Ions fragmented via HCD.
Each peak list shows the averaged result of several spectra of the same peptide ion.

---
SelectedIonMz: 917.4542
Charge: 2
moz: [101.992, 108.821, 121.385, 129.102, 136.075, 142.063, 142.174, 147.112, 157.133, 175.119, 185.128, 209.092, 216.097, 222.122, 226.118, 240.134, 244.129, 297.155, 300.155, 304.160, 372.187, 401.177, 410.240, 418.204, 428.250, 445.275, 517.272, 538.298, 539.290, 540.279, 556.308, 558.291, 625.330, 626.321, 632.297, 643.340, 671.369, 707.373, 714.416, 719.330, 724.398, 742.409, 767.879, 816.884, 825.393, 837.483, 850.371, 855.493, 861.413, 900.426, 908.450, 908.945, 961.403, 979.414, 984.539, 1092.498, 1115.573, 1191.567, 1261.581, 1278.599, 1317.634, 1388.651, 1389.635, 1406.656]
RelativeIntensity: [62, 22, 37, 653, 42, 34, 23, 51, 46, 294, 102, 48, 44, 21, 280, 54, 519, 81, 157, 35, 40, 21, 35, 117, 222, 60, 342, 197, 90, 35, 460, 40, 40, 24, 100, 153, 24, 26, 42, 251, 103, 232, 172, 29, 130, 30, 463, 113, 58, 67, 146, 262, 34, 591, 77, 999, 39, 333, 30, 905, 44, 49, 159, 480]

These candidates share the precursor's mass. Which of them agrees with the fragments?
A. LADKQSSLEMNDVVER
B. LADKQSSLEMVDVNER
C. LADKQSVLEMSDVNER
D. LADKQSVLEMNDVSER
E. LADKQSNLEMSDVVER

Choice C, LADKQSVLEMSDVNER.

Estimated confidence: 99%
Ions assigned: y1+ = 175.119 | y2+ = 304.160 | y3+ = 418.204 | y4+ = 517.272 | y5+ = 632.297 | y6+ = 719.330 | y7+ = 850.371 | y8+ = 979.414 | y9+ = 1092.498 | y10+ = 1191.567 | y11+ = 1278.599 | y12+ = 1406.656 | y13++ = 767.879 | y14++ = 825.393 | b2+ = 185.128 | b3+ = 300.155 | b4+ = 428.250 | b5+ = 556.308 | b6+ = 643.340 | b7+ = 742.409 | b8+ = 855.493 | b9+ = 984.539 | b10+ = 1115.573 | b10++ = 558.291 | b12+ = 1317.634 | y3-NH3+ = 401.177 | y8-H2O+ = 961.403 | y11-NH3+ = 1261.581 | y12-H2O+ = 1388.651 | y12-NH3+ = 1389.635 | y14-NH3++ = 816.884 | b4-H2O+ = 410.240 | b5-H2O+ = 538.298 | b6-H2O+ = 625.330 | b7-H2O+ = 724.398 | b8-H2O+ = 837.483 | a2+ = 157.133 | a7+ = 714.416 | parent-H2O++ = 908.450 | parent-NH3++ = 908.945 | int(QS) = 216.097 | int(DK) = 244.129 | int(DKQ) = 372.187